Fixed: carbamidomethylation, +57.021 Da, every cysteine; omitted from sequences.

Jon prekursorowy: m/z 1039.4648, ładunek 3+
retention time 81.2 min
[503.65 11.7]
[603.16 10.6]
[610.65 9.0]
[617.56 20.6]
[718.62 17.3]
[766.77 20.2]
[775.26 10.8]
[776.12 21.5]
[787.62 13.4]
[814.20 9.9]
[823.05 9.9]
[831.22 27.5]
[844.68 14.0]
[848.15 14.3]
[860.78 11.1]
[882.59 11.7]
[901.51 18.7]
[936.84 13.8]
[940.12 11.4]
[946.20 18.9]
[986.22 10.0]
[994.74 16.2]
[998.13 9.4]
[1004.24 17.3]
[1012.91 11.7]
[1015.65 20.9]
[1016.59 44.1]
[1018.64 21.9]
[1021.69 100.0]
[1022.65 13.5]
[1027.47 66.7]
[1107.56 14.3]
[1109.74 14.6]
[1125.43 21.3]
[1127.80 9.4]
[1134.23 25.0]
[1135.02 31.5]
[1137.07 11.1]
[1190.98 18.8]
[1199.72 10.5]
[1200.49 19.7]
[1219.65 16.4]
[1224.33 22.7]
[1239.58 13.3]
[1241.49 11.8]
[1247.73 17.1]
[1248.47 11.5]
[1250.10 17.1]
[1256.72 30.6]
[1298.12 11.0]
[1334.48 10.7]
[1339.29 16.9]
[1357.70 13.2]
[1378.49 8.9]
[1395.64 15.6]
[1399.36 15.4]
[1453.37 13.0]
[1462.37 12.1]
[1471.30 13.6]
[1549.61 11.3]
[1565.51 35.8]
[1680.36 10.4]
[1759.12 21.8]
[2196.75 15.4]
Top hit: GFNGGGLNMGGFDN(deam)GGLNTDGFN(deam)GGGLNTGGLR (tentative, 50%); alternatively GFNGGGLNMGGFDN(deam)GGLN(deam)TDGFNGGGLNTGGLR (tentative, 40%)
Neutral mass: 3115.373 Da
Ion assignments for the first candidate:
1016.59 → y(11)
1135.02 → y(24) 2+
776.12 → y(16) 2+
617.56 → y(6)
1200.49 → y(25) 2+
901.51 → y(10)
844.68 → y(9)
787.62 → y(8)
882.59 → b(19)-H2O 2+
940.12 → b(20)-H2O 2+
860.78 → y(18) 2+
1137.07 → b(24) 2+
603.16 → b(7)
1378.49 → b(15)-H2O

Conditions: Taxon: Nephila pilipes. Recorded for this sample: material: dragline silk. Proteolysis: trypsin. Note that the instrument was LTQ Orbitrap. Low-resolution MS/MS; allow 0.5 m/z on fragment masses.